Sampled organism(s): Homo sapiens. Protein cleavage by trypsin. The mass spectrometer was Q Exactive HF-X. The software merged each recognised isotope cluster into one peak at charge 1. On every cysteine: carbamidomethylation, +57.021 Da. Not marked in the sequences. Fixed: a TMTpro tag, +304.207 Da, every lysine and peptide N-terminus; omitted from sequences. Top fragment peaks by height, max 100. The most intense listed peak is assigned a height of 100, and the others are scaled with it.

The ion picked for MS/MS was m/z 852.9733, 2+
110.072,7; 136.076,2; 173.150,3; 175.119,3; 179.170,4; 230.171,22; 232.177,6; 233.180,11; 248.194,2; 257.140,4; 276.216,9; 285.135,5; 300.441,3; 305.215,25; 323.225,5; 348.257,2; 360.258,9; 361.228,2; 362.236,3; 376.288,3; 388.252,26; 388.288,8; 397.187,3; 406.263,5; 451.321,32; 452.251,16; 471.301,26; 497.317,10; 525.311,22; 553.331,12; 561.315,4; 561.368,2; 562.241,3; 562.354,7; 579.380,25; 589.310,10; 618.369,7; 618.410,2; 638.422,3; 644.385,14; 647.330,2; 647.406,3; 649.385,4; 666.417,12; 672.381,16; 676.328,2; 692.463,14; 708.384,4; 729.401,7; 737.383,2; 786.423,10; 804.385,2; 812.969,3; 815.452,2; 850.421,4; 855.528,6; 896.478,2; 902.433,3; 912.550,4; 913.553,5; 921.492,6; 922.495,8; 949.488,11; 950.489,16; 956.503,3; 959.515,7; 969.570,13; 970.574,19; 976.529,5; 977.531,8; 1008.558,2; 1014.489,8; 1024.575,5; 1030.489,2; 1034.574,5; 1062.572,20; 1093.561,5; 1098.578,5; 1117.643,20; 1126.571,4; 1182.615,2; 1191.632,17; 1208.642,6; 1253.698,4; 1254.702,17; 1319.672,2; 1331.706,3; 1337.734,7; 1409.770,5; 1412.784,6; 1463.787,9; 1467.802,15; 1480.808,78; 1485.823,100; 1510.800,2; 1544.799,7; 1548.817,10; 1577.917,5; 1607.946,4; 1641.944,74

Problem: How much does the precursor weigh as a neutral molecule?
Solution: 1703.932 Da, from (m/z − 1.00728) × 2.

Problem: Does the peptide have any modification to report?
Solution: Yes. On the peptide: oxidation on M1.

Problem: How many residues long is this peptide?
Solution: 9 residues in total.

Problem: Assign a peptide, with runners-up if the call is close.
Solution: M[+15.9949]HFGGYIQK - confident, 99%

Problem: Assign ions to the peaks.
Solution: 110.072 is imm(H); 136.076 is imm(Y); 305.215 is cleaved tag; 451.321 is y1; 452.251 is b1; 525.311 is b2-CH4SO; 561.315 is a2; 561.368 is y2-H2O; 562.354 is y2-NH3; 579.380 is y2; 589.310 is b2; 672.381 is b3-CH4SO; 692.463 is y3; 708.384 is a3; 729.401 is b4-CH4SO; 786.423 is b5-CH4SO; 850.421 is b5; 855.528 is y4; 912.550 is y5; 949.488 is b6-CH4SO; 969.570 is y6; 1062.572 is b7-CH4SO; 1098.578 is a7; 1126.571 is b7; 1253.698 is y8

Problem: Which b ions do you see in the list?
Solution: b1, b2, b5 and b7.

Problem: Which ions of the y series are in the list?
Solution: y1, y2, y3, y4, y5, y6 and y8.